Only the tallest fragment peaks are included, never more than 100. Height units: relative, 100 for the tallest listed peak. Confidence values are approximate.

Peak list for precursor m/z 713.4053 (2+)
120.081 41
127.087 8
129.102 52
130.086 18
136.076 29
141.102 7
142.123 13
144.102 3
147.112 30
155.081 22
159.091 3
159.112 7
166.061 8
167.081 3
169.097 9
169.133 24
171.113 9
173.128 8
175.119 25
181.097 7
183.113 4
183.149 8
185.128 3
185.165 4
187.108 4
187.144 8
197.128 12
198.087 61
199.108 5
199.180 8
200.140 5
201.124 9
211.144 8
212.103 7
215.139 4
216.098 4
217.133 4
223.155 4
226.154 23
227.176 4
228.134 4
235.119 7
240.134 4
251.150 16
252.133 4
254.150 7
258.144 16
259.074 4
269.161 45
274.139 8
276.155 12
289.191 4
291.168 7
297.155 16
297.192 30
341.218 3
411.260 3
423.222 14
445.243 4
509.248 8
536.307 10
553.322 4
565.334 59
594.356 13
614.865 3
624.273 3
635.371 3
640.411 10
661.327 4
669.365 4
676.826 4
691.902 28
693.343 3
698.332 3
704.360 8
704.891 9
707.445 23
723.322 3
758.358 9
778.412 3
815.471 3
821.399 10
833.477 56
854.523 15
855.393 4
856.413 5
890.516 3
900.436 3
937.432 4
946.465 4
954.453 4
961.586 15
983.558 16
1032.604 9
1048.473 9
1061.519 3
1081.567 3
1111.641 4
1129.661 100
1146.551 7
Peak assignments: 147.11 y1 | 276.16 y2 | 423.22 y3 | 536.31 y4 | 635.37 y5 | 833.48 y7 | 1032.60 y9 | 1129.66 y10 | 565.33 y10^2 | 614.87 y11^2 | 198.09 b2 | 297.16 b3 | 890.52 b9 | 129.10 y1-H2O | 130.09 y1-NH3 | 258.14 y2-H2O | 815.47 y7-H2O | 1111.64 y10-H2O | 269.16 a3 | 704.89 p-NH3^2 | 141.10 internal PA-CO | 169.10 internal PA | 169.13 internal PV-CO | 171.11 internal PT-CO | 173.13 internal TV-CO | 181.10 internal PT-H2O | 183.11 internal TV-H2O | 197.13 internal PV | 199.11 internal PT | 200.14 internal AK | 201.12 internal TV | 226.15 internal KP | 297.19 internal PAK | 411.26 internal PTVL | 594.36 internal PAKPTV | 120.08 imm F
Likeliest peptide: [Carbamyl]-GPVPAKPTVLFEK
Match confidence: high
Precursor error: -4.7 ppm
Protein: Microtubule-associated protein 1S (MAP1S, Q66K74)
Species: Homo sapiens

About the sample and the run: The sample was sourced from Homo sapiens. Recorded for this sample: run type: fraction series; strain: HEK293; material: cells; dose: 250 µg peptide; fraction: 06. Cleavage enzyme: trypsin. The method of fragmentation was HCD.